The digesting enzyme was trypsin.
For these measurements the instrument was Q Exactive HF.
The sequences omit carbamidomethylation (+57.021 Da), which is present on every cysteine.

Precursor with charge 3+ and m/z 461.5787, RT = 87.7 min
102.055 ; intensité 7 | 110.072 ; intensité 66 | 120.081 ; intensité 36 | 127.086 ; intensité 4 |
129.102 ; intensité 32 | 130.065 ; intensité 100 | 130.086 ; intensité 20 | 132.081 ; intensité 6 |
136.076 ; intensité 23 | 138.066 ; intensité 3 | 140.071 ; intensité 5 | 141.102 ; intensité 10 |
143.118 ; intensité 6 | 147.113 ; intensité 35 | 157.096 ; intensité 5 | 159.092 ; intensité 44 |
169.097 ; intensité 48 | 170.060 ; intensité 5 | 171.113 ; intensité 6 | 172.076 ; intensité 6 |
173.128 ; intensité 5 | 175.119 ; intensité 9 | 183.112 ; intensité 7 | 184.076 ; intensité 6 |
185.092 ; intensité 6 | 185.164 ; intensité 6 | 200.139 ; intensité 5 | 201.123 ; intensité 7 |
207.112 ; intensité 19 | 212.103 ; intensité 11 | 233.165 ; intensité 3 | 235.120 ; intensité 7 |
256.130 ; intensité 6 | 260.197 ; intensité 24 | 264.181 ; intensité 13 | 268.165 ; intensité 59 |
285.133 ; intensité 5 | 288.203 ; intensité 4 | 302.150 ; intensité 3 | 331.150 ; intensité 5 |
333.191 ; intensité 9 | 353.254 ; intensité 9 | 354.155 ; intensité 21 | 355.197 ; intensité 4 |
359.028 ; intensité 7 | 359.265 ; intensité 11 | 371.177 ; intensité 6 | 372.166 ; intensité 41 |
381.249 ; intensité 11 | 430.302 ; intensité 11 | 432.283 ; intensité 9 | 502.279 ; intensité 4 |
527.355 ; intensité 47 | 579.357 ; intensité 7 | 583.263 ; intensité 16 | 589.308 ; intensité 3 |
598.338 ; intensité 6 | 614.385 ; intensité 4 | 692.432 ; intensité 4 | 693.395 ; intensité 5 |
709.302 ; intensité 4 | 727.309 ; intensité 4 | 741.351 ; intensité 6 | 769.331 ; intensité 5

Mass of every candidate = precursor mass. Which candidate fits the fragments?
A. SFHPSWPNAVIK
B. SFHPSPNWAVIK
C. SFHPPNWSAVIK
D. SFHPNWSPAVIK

Candidate D. Count of matched b and y ions: 5 for A, 5 for B, 5 for C and 9 for D.

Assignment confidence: high, 99%
Fragment assignments: 110.072 H immonium, 120.081 F immonium, 129.102 y1-H2O, 130.086 y1-NH3, 141.102 PA-CO internal, 143.118 AV-CO internal, 147.113 y1, 157.096 SP-CO internal, 159.092 W immonium, 169.097 PA internal, 171.113 AV internal, 185.092 SP internal, 207.112 a2, 212.103 PN internal, 235.120 HP internal, 256.130 SPA internal, 260.197 y2, 264.181 y5++, 268.165 PAV internal, 285.133 FH internal, 354.155 b3-H2O, 355.197 SPAV internal, 359.265 y3, 372.166 b3, 381.249 PAVI internal, 430.302 y4, 527.355 y5, 583.263 b5, 614.385 y6